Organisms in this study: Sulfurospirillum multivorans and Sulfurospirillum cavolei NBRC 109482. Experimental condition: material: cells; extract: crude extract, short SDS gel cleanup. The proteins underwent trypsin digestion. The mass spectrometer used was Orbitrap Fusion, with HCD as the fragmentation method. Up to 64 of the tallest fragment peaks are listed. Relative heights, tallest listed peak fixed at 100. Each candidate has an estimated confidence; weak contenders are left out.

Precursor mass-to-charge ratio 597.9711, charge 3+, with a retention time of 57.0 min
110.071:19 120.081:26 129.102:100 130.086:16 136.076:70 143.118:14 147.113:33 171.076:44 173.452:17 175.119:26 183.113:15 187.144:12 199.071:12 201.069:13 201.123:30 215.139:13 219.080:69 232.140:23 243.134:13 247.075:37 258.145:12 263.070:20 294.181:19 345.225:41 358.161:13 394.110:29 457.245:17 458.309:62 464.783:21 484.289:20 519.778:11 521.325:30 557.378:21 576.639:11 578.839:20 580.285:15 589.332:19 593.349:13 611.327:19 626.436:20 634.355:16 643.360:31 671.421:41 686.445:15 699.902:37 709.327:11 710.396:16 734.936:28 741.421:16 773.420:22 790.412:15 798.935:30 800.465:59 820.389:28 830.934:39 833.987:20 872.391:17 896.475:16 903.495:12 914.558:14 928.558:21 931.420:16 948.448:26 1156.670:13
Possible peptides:
1. MDM[+15.9949]LEDLKENVILGR (prob. 0.99)
Formula: C75H130N20O26S2
Backbone bonds with an ion: 14 of 14
Peak annotations: y1 = 175.12 | int. LE-CO = 215.14 | a2 = 219.08 | y2 = 232.14 | int. LE = 243.13 | b2 = 247.08 | int. KE = 258.15 | int. DM[+15.9949] = 263.07 | y3 = 345.23 | int. LED = 358.16 | b3 = 394.11 | y4 = 458.31 | y8 2+ = 464.78 | y9 2+ = 521.33 | y5 = 557.38 | precursor-CH4SO 3+ = 576.64 | y10 2+ = 578.84 | y11-H2O 2+ = 634.36 | y11 2+ = 643.36 | y6 = 671.42 | y12 2+ = 699.90 | y13-CH4SO 2+ = 741.42 | y13 2+ = 773.42 | y14-CH4SO 2+ = 798.94 | y7 = 800.47 | y14 2+ = 830.93 | y8 = 928.56 | y10 = 1156.67